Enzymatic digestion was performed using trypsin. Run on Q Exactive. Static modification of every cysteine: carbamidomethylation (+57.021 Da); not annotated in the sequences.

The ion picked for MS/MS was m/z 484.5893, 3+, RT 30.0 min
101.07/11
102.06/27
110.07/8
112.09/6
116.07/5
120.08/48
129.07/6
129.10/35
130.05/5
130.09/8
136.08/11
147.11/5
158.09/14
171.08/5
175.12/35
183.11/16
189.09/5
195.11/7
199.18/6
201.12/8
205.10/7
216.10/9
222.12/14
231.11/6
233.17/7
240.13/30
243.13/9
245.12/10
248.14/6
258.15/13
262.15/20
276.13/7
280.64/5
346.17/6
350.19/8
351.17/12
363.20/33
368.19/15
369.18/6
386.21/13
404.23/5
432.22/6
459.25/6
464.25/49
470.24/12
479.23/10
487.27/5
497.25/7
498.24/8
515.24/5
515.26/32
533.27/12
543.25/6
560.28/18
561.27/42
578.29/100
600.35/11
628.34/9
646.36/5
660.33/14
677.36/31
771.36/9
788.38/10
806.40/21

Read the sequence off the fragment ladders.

Neutral precursor mass: 1450.746 Da, from m/z 484.5893 at charge 3+.

Starting from water plus a proton (19.018), the y series reads from the C-terminus:
y1 175.12: +156.10 = R
y2 262.15: +87.03 = S
y3 363.20: +101.05 = T
y4 464.25: +101.05 = T
y5 578.29: +114.04 = N
y6 677.36: +99.07 = V
y7 806.40: +129.04 = E
Gap between the last y ion and the whole peptide (MH+): 645.35 = residues left unassigned

b series read N-terminus first; origin at a proton (1.007):
b2 258.15: +257.14 = perhaps E + K, or R + T (order unknown)
b3 386.21: +128.06 = Q
b4 533.27: +147.06 = F
b5 646.36: +113.09 = L/I

These singly charged ions give only part of the sequence: [257.14 Da]QFLEVNTTSR. Leu and Ile weigh the same, so both are written L.

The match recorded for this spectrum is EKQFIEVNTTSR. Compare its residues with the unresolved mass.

- EK: calculated 257.138, observed 257.14
The peptide's calculated mass is 1450.742 Da.

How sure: 99%
Peak identities:
101.07 immonium Q
102.06 a1
112.09 immonium R-NH3
120.08 immonium F
158.09 y1-NH3
171.08 int(TS-H2O)
175.12 y1
189.09 int(TS)
216.10 int(NT)
240.13 b2-H2O
243.13 int(IE)
245.12 y2-NH3
248.14 int(QF-CO)
258.15 b2
262.15 y2
276.13 int(QF)
280.64 y5-H2O^2+
346.17 y3-NH3
363.20 y3
368.19 b3-H2O
369.18 b3-NH3
386.21 b3
404.23 int(KQF)
464.25 y4
515.26 b4-H2O
533.27 b4
560.28 y5-H2O
561.27 y5-NH3
578.29 y5
628.34 b5-H2O
646.36 b5
660.33 y6-NH3
677.36 y6
806.40 y7